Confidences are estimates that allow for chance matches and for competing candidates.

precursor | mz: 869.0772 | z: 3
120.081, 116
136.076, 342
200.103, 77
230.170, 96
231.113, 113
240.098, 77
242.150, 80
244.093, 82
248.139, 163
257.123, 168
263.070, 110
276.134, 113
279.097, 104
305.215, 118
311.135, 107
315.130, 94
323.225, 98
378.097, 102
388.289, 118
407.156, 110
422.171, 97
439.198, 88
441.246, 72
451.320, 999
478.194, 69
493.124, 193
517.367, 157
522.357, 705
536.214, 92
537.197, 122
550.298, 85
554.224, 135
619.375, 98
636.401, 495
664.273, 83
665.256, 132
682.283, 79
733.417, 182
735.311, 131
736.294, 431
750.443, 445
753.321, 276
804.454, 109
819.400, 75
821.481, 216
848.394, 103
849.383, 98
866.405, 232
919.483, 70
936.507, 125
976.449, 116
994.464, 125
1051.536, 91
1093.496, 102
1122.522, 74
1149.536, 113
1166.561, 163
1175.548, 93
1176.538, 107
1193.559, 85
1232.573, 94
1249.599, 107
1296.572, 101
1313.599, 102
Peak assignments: 451.320 = y1; 522.357 = y2; 636.401 = y3; 750.443 = y4; 821.481 = y5; 936.507 = y6; 1051.536 = y7; 1166.561 = y8; 1313.599 = y9; 276.134 = b2; 439.198 = b3; 554.224 = b4; 682.283 = b5; 753.321 = b6; 866.405 = b7; 994.464 = b8; 1122.522 = b9; 1193.559 = b10; 619.375 = y3-NH3; 733.417 = y4-NH3; 804.454 = y5-NH3; 919.483 = y6-NH3; 1149.536 = y8-NH3; 1249.599 = y9-CH4SO; 1296.572 = y9-NH3; 422.171 = b3-NH3; 536.214 = b4-H2O; 537.197 = b4-NH3; 664.273 = b5-H2O; 665.256 = b5-NH3; 735.311 = b6-H2O; 736.294 = b6-NH3; 848.394 = b7-H2O; 849.383 = b7-NH3; 976.449 = b8-H2O; 1175.548 = b10-H2O; 1176.538 = b10-NH3; 248.139 = a2; 200.103 = int. QA; 242.150 = int. LQ; 244.093 = int. DQ; 257.123 = int. QQ; 263.070 = int. M(ox)D; 279.097 = int. YD; 315.130 = int. DQA; 378.097 = int. M(ox)DD; 407.156 = int. YDQ; 441.246 = int. QALQ; 478.194 = int. YDQA; 493.124 = int. M(ox)DDD; 120.081 = immonium F; 136.076 = immonium Y; 305.215 = cleaved tag
Candidate: QFYDQALQQAVM(ox)DDDANNAK(tmtpro) 99%
Modified residues: oxidation on M12 and a TMTpro tag on K20
Calculated monoisotopic mass: 2604.2087 Da
Explained intensity: 89%
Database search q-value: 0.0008
Precursor neutral mass: 2604.210 Da
Residues the ladder does not order: Q1-F2

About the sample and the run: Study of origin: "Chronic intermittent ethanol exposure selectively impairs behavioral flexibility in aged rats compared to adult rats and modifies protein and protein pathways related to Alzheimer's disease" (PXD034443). Sample: Rattus norvegicus. Recorded for this sample: material: hippocampus; time: young adult (8 weeks old at start); tmt mix: ethanol gavage and water gavage rats; fraction: 9. The proteins had been digested by trypsin. The peptides were measured on Q Exactive HF.